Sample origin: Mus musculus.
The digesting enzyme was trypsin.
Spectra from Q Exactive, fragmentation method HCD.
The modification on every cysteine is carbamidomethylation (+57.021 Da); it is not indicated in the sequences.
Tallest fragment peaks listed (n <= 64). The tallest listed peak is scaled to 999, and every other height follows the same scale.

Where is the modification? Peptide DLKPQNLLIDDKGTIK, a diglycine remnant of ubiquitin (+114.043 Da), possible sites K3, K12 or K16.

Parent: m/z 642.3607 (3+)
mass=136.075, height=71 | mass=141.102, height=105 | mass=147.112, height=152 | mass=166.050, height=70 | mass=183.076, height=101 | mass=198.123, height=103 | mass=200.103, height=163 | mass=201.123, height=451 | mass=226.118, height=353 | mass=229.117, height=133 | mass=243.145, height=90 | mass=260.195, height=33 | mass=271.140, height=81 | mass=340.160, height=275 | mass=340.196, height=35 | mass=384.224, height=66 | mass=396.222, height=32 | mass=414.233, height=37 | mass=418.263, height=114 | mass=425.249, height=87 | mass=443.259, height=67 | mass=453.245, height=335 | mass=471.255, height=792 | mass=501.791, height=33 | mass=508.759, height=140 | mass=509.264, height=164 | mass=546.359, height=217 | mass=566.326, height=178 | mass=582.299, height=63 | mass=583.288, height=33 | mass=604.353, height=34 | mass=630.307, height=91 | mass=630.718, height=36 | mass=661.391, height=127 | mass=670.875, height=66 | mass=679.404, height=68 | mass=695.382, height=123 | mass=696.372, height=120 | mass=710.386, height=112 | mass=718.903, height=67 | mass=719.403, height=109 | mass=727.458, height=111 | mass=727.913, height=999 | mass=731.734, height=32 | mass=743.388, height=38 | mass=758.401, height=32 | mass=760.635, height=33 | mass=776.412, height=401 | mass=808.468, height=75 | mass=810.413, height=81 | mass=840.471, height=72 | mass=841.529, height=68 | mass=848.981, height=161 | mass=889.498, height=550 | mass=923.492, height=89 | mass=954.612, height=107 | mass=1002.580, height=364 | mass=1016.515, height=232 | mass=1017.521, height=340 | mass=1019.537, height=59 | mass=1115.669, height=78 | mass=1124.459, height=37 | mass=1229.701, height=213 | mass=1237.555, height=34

The location is K3: DLK[GG]PQNLLIDDKGTIK. On the basis of b3 at 471.255, y13^2+ at 727.913 and y8 at 889.498, the site that fits is K3, not K12. What is seen for b3 at 471.255, y13^2+ at 727.913 and y8 at 889.498 fits K3 and does not fit K16.

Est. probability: 99%
Labelled peaks: 147.112 -> y1; 198.123 -> int. PQ-28; 201.123 -> a2; 226.118 -> int. PQ; 229.117 -> b2; 260.195 -> y2; 340.160 -> int. PQN; 340.196 -> int. K[GG]P; 418.263 -> y4; 443.259 -> a3; 453.245 -> b3-18; 471.255 -> b3; 501.791 -> y9^2+; 546.359 -> y5; 566.326 -> b9-18^2+; 582.299 -> int. K[GG]PQN; 661.391 -> y6; 670.875 -> y12-17^2+; 696.372 -> b5; 718.903 -> y13-18^2+; 719.403 -> y13-17^2+; 727.913 -> y13^2+; 758.401 -> y7-18; 776.412 -> y7; 810.413 -> b6; 840.471 -> y14-17^2+; 848.981 -> y14^2+; 889.498 -> y8; 923.492 -> b7; 1002.580 -> y9; 1019.537 -> b8-17; 1115.669 -> y10; 1229.701 -> y11